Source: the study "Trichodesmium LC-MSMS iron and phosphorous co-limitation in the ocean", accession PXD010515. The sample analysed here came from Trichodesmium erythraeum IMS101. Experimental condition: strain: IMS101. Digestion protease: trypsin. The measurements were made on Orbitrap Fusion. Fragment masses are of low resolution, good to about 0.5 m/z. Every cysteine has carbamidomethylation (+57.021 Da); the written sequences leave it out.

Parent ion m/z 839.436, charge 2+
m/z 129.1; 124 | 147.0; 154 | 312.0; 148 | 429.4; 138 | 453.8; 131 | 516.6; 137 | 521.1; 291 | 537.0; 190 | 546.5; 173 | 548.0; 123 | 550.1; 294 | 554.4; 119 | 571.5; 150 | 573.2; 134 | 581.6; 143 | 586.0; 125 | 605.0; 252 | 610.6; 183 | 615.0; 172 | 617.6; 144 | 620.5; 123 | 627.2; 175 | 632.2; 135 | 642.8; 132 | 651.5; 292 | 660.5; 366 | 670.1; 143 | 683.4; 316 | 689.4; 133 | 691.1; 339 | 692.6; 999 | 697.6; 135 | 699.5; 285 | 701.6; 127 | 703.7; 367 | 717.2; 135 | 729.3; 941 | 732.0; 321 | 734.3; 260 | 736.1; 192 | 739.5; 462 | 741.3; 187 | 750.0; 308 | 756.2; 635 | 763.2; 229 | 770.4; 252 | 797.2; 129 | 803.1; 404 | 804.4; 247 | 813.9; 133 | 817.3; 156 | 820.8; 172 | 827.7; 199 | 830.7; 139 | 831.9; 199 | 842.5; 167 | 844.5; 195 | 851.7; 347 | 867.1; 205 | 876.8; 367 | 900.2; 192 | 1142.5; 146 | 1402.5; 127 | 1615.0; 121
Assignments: [(129.1, "y1-18"), (147.0, "y1"), (756.2, "y7"), (830.7, "prec-18(2+)"), (1142.5, "y10")]
Suggested sequence: FMQETERPVQIATK
How sure: 0.90
PTMs: none | Elemental formula: C73H120N20O23S | Calculated monoisotopic mass: 1676.8556 Da | Backbone bonds with an ion: 3 of 13 | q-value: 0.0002 | Organism: Trichodesmium erythraeum